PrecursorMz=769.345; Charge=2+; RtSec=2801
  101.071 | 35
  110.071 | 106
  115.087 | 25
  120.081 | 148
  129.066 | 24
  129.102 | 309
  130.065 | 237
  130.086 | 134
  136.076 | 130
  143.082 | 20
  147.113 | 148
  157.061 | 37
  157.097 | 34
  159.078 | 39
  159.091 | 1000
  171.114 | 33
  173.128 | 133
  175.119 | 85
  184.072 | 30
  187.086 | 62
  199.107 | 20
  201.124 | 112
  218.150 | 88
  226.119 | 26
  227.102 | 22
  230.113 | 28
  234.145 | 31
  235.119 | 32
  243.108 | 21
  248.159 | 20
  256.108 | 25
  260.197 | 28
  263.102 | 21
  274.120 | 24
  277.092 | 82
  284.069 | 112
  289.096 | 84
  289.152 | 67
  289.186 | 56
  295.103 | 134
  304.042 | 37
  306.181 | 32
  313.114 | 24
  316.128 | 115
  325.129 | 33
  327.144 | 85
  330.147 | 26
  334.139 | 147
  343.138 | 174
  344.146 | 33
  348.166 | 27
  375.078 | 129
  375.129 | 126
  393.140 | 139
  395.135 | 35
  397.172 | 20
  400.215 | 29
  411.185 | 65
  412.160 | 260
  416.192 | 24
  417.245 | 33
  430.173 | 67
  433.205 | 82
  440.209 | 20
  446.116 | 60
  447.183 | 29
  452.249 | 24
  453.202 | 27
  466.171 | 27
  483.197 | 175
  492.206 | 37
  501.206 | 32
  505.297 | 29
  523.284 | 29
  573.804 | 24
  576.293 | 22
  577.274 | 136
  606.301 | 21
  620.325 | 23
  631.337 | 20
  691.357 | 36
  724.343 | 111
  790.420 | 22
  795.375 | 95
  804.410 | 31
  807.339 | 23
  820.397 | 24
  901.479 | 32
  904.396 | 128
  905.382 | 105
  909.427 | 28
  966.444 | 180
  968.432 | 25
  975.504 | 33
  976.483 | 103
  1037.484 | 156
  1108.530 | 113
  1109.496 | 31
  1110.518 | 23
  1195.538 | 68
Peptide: [+42.0106]-NWSAAGNAFC[+57.0215]QAAK - confident
Modifications: acetylation on the N-terminus and carbamidomethylation on C10; Formula: C66H96N20O21S; Monoisotopic mass: 1536.6780 Da; Explained intensity: 53%; Protein match: Beta-soluble NSF attachment protein (NAPB, Q9H115); Location: 57-70; Protein's organism: Homo sapiens; Neutral mass: 1536.675 Da
What each peak is:
101.071	imm Q
115.087	internal AA-CO
120.081	imm F
129.066	a1
129.102	y1-H2O
130.086	y1-NH3
143.082	internal AA
147.113	y1
157.061	b1
159.078	internal SA
159.091	imm W
201.124	y2-NH3
218.150	y2
230.113	internal SAA
243.108	internal AGN
256.108	internal WS-H2O
274.120	internal WS
289.096	internal C[+57.0215]Q
289.186	y3
325.129	b2-H2O
343.138	b2
400.215	y4-NH3
412.160	b3-H2O
416.192	internal WSAA
417.245	y4
430.173	b3
483.197	b4-H2O
501.206	b4
577.274	y5
724.343	y6
795.375	y7
909.427	y8
966.444	y9
1037.484	y10
1108.530	y11
1195.538	y12

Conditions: Source species: Homo sapiens. Sample conditions: run type: fraction series; material: post-mortem brain tissue; clinical group: dementia; fraction: ERLIC fraction 07. Proteolytic enzyme: trypsin. The technique used to fragment the peptides was HCD.